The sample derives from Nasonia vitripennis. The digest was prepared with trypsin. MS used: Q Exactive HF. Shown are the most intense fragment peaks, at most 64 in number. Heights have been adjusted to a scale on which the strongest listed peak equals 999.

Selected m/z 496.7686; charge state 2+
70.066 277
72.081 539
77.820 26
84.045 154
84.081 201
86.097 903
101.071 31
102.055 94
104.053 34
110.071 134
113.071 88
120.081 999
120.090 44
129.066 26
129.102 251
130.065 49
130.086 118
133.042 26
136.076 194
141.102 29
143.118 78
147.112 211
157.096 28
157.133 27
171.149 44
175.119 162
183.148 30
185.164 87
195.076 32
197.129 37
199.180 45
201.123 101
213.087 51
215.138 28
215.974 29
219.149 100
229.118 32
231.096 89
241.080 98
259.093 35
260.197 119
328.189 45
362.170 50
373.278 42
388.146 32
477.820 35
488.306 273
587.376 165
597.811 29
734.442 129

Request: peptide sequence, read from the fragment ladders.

Precursor at m/z 496.7686 and 2+, hence neutral mass 991.523 Da.

y fragments, read from the C-terminus, starting with one water and one proton (19.018):
y1 147.112: +128.094 = K
y2 260.197: +113.085 = L/I
y3 373.278: +113.081 = L/I
y4 488.306: +115.028 = D
y5 587.376: +99.070 = V
y6 734.442: +147.066 = F
Between the last y ion and the whole peptide (MH+): 258.09 = maybe E + E

Sequence with mass gaps: [gap 258.09]FVDLLK. Mass does not tell L from I, so L stands for either.

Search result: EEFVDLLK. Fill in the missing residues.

- EE: calculated 258.085, observed 258.09
The peptide's calculated mass is 991.523 Da.

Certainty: confident, 99%
Peak identities:
120.081: immonium F
86.097: immonium L/I
72.081: immonium V
488.306: y4
129.102: y1-H2O
147.112: y1
84.081: immonium K-NH3
587.376: y5
84.045: immonium E-H2O
734.442: y6
260.197: y2
130.086: y1-NH3
201.123: int. DL-CO
241.080: b2-H2O
102.055: a1
231.096: a2
362.170: int. FVD
328.189: int. VDL
373.278: y3
259.093: b2
388.146: b3-H2O
229.118: int. DL